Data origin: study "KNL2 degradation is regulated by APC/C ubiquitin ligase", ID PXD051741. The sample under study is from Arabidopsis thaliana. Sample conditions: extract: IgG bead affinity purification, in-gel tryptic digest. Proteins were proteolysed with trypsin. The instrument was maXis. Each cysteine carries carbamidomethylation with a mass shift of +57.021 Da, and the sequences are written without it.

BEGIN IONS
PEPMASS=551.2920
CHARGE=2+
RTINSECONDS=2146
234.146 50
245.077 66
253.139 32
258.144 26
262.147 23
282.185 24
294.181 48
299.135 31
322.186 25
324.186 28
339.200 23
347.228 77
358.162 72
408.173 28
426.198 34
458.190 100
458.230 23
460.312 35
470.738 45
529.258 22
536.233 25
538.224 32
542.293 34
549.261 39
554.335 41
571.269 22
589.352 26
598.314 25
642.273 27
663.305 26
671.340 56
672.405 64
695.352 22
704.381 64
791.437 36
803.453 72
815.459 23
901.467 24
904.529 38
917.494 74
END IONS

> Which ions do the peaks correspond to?
234.146 [y2] | 347.228 [y3] | 460.312 [y4] | 589.352 [y5] | 704.381 [y6] | 803.453 [y7] | 917.494 [y8] | 299.135 [b3] | 642.273 [b6] | 542.293 [precursor-H2O++] | 358.162 [int(DEI)] | 426.198 [int(PNVD)] | 458.190 [int(NVDE)]

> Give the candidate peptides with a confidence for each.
{"SPNVDEILSK": "99%"}

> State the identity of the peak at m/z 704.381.
The annotation at m/z 704.381 is y6, which stands for the last 6 residues (DEILSK), charge 1+.

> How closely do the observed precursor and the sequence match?
By calculation the m/z is 551.2930, which means an error of -1.7 ppm.

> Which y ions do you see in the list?
y2, y3, y4, y5, y6, y7 and y8.

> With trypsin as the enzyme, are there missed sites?
No, none.